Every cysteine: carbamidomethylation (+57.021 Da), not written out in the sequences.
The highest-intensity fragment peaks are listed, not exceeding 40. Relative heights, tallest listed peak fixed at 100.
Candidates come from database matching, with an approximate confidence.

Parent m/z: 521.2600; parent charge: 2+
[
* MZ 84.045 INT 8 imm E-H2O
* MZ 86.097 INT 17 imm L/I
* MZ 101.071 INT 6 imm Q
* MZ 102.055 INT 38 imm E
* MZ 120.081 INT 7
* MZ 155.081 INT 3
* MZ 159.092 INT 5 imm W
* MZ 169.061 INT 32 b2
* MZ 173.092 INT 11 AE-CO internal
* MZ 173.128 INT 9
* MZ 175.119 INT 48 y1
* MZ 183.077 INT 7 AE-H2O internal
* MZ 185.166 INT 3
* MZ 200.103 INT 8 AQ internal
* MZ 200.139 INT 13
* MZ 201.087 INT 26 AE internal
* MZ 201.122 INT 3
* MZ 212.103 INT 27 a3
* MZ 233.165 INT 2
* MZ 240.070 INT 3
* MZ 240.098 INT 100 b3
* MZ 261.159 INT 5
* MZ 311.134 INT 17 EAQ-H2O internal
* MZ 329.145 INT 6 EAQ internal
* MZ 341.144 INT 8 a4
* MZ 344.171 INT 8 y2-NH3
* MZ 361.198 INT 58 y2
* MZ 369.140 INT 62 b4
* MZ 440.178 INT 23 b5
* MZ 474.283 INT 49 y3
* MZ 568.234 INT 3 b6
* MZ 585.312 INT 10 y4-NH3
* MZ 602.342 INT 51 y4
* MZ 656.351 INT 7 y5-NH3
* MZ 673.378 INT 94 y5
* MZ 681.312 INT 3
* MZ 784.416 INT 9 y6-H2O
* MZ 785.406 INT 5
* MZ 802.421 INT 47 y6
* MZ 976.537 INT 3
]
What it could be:
1) AN[Ammonia-loss]AEAQLWR - 75%
2) other - 25%

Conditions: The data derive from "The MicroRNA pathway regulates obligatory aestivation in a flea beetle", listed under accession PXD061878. Organism: Psylliodes chrysocephalus. Experimental condition: material: whole body, adult females (pool of 4). Peptides were produced with trypsin as the protease. Peptides were fragmented with HCD and the spectra were recorded on Q Exactive.